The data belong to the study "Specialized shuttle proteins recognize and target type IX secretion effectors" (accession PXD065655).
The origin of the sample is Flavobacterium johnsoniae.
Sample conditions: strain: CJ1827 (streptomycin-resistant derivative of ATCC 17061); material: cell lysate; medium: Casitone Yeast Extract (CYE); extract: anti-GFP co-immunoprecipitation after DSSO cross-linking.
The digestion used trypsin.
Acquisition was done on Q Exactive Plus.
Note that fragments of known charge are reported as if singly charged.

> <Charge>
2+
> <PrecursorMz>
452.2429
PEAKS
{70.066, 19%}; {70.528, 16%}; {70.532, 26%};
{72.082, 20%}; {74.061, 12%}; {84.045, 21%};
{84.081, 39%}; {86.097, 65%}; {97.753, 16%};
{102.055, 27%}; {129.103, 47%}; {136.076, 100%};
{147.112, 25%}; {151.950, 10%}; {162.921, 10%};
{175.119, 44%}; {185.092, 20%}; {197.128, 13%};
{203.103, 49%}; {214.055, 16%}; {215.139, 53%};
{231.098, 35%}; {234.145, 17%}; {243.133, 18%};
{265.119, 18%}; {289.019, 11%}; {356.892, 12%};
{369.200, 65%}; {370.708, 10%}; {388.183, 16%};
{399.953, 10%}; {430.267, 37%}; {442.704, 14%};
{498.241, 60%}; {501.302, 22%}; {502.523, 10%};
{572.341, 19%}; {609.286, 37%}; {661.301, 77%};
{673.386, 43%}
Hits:
1) TETAAPVSK, 99%
PTMs: none; Chemical formula: C38H66N10O15; Precursor error: +0.4 ppm; Cleavages seen: 6 of 8; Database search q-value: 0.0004; Observed mass: 902.471 Da; Order not shown by the fragments: T1-E2, P6-V7
What each peak is: 70.066 -> imm. P, 72.082 -> imm. V, 74.061 -> a1+, 84.045 -> imm. E-H2O, 84.081 -> imm. K-NH3, 102.055 -> imm. E, 129.103 -> y1-H2O+, 147.112 -> y1+, 203.103 -> a2+, 231.098 -> b2+, 234.145 -> y2+, 430.267 -> y4+, 501.302 -> y5+, 572.341 -> y6+, 673.386 -> y7+